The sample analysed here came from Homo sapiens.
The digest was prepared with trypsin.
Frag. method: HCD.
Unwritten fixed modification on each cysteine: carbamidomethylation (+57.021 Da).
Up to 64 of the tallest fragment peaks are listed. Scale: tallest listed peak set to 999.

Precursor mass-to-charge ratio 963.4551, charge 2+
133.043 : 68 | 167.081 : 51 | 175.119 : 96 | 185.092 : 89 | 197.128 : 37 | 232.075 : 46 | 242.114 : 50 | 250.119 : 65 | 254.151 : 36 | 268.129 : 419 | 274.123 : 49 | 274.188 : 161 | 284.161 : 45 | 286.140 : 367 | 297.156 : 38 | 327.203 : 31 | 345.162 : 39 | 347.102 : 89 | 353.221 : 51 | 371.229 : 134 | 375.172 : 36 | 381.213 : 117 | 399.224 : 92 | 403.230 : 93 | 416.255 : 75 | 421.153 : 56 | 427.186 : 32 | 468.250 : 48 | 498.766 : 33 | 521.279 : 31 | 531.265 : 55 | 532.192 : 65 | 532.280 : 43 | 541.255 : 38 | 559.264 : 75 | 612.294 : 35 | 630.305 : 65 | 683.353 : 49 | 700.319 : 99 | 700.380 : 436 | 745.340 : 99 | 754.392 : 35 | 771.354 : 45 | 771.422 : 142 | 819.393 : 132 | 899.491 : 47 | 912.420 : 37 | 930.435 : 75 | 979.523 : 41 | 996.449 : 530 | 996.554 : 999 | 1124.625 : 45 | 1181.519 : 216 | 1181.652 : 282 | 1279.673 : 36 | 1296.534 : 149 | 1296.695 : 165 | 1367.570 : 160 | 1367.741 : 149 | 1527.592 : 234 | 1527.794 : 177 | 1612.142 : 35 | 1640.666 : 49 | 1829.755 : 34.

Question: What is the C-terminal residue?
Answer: Arginine (R).

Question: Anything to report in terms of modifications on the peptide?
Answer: No, there is none to report.

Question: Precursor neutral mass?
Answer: First m/z − 1.00728, then × 2: 1924.896 Da.

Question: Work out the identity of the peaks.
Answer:
- imm. C(cam), 133.043
- b2-H2O, 167.081
- y1, 175.119
- b2, 185.092
- b3-H2O, 268.129
- y2, 274.188
- b3, 286.140
- internal PQA, 297.156
- internal LCA, 345.162
- internal CAD, 347.102
- a4, 371.229
- internal TLC, 375.172
- b4-H2O, 381.213
- b4, 399.224
- y3, 403.230

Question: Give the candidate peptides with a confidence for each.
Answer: {"PSTLCADGQPQAPAEEVR": 0.99}